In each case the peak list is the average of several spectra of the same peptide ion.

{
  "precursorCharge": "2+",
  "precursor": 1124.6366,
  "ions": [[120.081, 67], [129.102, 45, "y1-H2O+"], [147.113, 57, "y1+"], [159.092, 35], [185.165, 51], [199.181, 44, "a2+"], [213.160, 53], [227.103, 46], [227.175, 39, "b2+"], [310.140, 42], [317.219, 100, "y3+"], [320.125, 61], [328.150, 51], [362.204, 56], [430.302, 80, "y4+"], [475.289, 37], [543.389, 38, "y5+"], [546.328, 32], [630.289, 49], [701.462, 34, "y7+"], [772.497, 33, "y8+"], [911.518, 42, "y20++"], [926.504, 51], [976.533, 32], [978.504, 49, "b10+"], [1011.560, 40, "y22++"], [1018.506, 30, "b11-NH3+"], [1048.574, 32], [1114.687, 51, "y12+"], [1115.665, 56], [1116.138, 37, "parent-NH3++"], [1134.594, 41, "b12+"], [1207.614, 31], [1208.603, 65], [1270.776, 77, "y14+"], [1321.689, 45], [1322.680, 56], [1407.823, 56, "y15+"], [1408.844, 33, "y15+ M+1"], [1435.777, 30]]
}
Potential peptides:
* IIAETGAGQHGVASALASALLGLK 90%
Chemical formula: C99H170N28O31 | Intensity explained: 49% | Species: Escherichia coli

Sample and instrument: Biological source: Escherichia coli. Spectra were acquired by HCD fragmentation.